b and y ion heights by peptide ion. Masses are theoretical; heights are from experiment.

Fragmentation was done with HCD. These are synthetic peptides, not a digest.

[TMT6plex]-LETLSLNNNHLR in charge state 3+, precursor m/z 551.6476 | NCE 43
    175.119	0.37 y1
    213.135	0.05 y3(2+)
    270.156	0.01 y4(2+)
    288.203	0.22 y2
    327.178	0.01 y5(2+)
    343.254	0.31 b1
    384.199	0.02 y6(2+)
    425.262	0.16 y3
    472.297	0.78 b2
    539.305	0.13 y4
    573.345	1.00 b3
    653.348	0.17 y5
    686.429	0.32 b4
    767.391	0.27 y6
    773.461	0.27 b5
    880.475	0.07 y7
    886.545	0.02 b6
    967.507	0.08 y8
    1000.588	0.02 b7

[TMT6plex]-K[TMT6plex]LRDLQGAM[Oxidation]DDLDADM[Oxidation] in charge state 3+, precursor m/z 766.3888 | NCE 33
    166.053	1.00 y1
    281.080	0.82 y2
    352.117	0.15 y3
    467.144	0.06 y4
    486.324	0.26 b4(2+)
    542.866	0.03 b5(2+)
    587.428	0.05 b1
    606.895	0.12 b6(2+)
    635.406	0.09 b7(2+)
    670.924	0.20 b8(2+)
    744.442	0.15 b9(2+)
    801.956	0.20 b10(2+)
    859.469	0.77 b11(2+)
    916.011	0.14 b12(2+)
    971.640	0.05 b4
    973.524	0.65 b13(2+)
    1009.043	0.11 b14(2+)
    1066.557	0.18 b15(2+)

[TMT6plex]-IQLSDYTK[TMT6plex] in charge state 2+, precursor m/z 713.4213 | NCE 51
    343.254	1.00 b1
    376.276	0.27 y1
    471.313	0.64 b2
    477.323	0.14 y2
    584.397	0.08 b3
    640.387	0.08 y3
    671.429	0.04 b4
    755.414	0.02 y4
    786.456	0.10 b5
    842.446	0.01 y5

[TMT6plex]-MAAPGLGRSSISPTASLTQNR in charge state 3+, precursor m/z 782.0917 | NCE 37
    175.119	0.55 y1
    361.211	0.55 b1
    432.248	0.62 b2
    492.287	0.41 b8(2+)
    494.265	0.09 y9(2+)
    503.285	1.00 b3
    518.268	0.16 y4
    535.803	0.11 b9(2+)
    579.319	0.11 b10(2+)
    631.352	0.07 y5
    635.861	0.25 b11(2+)
    657.359	0.41 b5
    679.377	0.43 b12(2+)
    718.384	0.27 y6
    770.443	0.25 b6
    778.427	0.32 b14(2+)
    789.421	0.16 y7
    813.945	0.23 b15(2+)
    827.465	0.12 b7
    857.461	0.59 b16(2+)
    890.469	0.16 y8
    914.003	0.21 b17(2+)
    921.495	0.48 y18(2+)
    957.014	0.27 y19(2+)
    987.522	0.48 y9
    992.532	0.55 y20(2+)
    1074.554	0.41 y10
    1085.578	0.29 b20(2+)
    1361.702	0.09 y13

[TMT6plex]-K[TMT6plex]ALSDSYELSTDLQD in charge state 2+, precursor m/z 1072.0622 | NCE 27
    262.103	0.10 y2
    375.187	0.02 y3
    587.428	0.02 b1
    591.262	0.03 y5
    676.877	0.15 b8(2+)
    678.294	0.04 y6
    733.419	0.19 b9(2+)
    771.549	0.03 b3
    776.935	0.13 b10(2+)
    791.378	0.03 y7
    827.459	0.04 b11(2+)
    858.581	0.02 b4
    884.972	1.00 b12(2+)
    941.514	0.40 b13(2+)
    973.608	0.09 b5
    1005.543	0.43 b14(2+)
    1223.704	0.02 b7
    1352.746	0.07 b8
    1465.830	0.09 b9
    1552.862	0.03 b10

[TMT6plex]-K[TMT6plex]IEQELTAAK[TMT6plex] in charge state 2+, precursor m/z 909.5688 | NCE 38
    376.276	0.87 y1
    447.313	0.66 y2
    518.350	0.47 y3
    543.832	0.18 b5(2+)
    587.428	1.00 b1
    600.374	0.14 b6(2+)
    619.398	0.44 y4
    650.897	0.11 b7(2+)
    686.416	0.08 b8(2+)
    700.512	0.29 b2
    721.935	0.05 b9(2+)
    732.482	0.29 y5
    829.555	0.39 b3
    861.524	0.20 y6
    957.613	0.26 b4
    989.583	0.22 y7
    1086.656	0.46 b5
    1118.625	0.22 y8
    1199.740	0.25 b6
    1231.710	0.25 y9
    1300.788	0.20 b7
    1371.825	0.22 b8
    1442.862	0.18 b9

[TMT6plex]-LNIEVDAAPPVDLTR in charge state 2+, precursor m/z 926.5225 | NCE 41
    175.119	0.51 y1
    276.167	0.10 y2
    343.254	0.49 b1
    389.251	1.00 y3
    399.229	0.03 y7(2+)
    457.297	0.79 b2
    504.278	0.09 y4
    570.381	0.25 b3
    603.346	0.01 y5
    699.424	0.49 b4
    700.399	0.14 y6
    797.452	0.38 y7
    868.489	0.10 y8
    913.519	0.52 b6
    939.526	0.58 y9
    984.556	0.25 b7
    1054.553	0.08 y10
    1055.593	0.17 b8
    1153.621	0.09 y11
    1282.664	0.06 y12
    1395.748	0.03 y13
    1509.791	0.04 y14

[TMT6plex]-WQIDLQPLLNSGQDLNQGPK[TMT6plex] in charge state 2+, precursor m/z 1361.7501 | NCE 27
    473.328	0.29 y2
    530.350	0.43 y3
    544.308	0.14 b2
    657.392	0.29 b3
    658.409	0.14 y4
    772.419	0.71 b4
    885.503	0.57 b5
    1013.562	1.00 b6
    1709.938	0.14 y14

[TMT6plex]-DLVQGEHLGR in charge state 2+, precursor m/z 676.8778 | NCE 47
    175.119	0.58 y1
    232.140	0.14 y2
    345.197	1.00 b1
    458.281	0.69 b2
    482.283	0.30 y4
    504.769	0.05 b7(2+)
    557.350	0.50 b3
    611.326	0.03 y5
    668.347	0.09 y6
    685.408	0.29 b4
    742.430	0.36 b5
    796.406	0.07 y7
    871.472	0.32 b6
    895.474	0.05 y8
    1008.559	0.19 y9

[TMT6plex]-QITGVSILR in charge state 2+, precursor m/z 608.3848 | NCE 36
    175.119	0.75 y1
    288.203	0.07 y2
    358.229	0.57 b1
    401.287	0.03 y3
    471.313	0.26 b2
    488.319	0.05 y4
    572.361	0.22 b3
    587.388	0.06 y5
    629.382	0.42 b4
    644.409	0.17 y6
    728.450	0.50 b5
    745.457	0.50 y7
    815.482	1.00 b6
    858.541	0.67 y8
    928.567	0.28 b7
    1041.651	0.26 b8

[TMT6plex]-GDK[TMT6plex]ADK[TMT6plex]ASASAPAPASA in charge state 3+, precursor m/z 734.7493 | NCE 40
    177.087	0.25 y2
    248.124	0.11 y3
    345.177	0.46 y4
    402.219	0.11 b2
    416.214	0.23 y5
    651.903	0.08 b6(2+)
    687.421	0.11 b7(2+)
    730.937	0.28 b8(2+)
    766.456	0.26 b9(2+)
    809.972	1.00 b10(2+)
    845.491	0.54 b11(2+)
    894.017	0.56 b12(2+)
    929.536	0.26 b13(2+)
    945.541	0.14 b5